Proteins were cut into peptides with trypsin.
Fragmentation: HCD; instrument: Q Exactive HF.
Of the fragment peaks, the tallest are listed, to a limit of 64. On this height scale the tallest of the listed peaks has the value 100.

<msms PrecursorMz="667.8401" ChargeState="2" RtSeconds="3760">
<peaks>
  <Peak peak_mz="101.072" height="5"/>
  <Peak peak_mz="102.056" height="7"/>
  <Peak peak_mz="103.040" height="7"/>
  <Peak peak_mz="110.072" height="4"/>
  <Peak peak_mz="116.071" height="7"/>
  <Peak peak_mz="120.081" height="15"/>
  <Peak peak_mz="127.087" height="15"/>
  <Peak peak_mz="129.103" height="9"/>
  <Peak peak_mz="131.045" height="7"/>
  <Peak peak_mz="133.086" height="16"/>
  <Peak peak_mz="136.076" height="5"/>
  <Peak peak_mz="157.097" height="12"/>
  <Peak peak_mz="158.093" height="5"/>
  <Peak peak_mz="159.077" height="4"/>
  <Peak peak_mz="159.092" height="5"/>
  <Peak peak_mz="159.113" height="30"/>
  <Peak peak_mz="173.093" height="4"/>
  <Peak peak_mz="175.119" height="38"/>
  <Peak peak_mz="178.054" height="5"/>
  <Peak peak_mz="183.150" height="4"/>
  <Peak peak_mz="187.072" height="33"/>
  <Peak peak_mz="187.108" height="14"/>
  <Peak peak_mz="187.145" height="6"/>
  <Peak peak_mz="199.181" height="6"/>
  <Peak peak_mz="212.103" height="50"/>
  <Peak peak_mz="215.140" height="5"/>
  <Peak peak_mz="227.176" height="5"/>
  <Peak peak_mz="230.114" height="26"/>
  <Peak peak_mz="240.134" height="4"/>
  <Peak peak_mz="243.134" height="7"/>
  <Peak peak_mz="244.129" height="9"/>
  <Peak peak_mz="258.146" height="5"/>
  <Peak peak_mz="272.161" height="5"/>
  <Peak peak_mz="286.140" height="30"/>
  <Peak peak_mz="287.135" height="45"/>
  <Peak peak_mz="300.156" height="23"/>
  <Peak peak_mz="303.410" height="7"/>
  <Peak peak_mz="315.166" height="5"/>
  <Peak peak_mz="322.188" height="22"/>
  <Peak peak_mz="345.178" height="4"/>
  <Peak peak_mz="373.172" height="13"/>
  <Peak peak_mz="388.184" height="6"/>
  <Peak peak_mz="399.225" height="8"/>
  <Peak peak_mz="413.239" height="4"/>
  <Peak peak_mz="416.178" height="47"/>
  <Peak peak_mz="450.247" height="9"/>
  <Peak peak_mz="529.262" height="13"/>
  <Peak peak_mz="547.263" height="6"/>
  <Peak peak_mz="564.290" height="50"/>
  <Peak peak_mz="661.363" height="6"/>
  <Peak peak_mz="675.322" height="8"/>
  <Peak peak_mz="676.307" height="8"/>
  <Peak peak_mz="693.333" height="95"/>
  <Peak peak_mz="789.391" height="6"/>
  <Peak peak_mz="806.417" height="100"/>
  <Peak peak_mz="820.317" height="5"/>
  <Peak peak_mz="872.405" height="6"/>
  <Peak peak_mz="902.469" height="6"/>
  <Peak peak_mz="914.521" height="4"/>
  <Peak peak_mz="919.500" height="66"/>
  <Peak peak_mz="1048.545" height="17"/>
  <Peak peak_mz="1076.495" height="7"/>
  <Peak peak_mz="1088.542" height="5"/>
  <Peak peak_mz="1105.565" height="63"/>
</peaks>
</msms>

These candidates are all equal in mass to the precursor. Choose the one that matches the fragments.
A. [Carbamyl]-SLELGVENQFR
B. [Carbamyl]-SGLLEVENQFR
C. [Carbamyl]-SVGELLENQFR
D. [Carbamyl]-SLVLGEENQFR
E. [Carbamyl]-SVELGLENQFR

[Carbamyl]-SVGELLENQFR, labeled C. How many b and y ions match? 8 for A, 6 for B, 14 for C, 7 for D and 10 for E.

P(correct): 90%
Fragment matches: 175.119 (y1); 322.188 (y2); 450.247 (y3); 564.290 (y4); 693.333 (y5); 806.417 (y6); 919.500 (y7); 1048.545 (y8); 1105.565 (y9); 131.045 (b1); 230.114 (b2); 287.135 (b3); 416.178 (b4); 529.262 (b5); 158.093 (y1-17); 547.263 (y4-17); 675.322 (y5-18); 676.307 (y5-17); 789.391 (y6-17); 902.469 (y7-17); 1088.542 (y9-17); 212.103 (b2-18); 388.184 (a4); 129.103 (VG-28 internal); 157.097 (VG internal); 159.077 (GE-28 internal); 187.072 (GE internal); 199.181 (LL-28 internal); 215.140 (EL-28 internal); 227.176 (LL internal); 243.134 (EL internal); 286.140 (VGE internal); 300.156 (GEL internal); 399.225 (VGEL internal); 413.239 (GELL internal); 101.072 (Q immonium); 102.056 (E immonium); 120.081 (F immonium)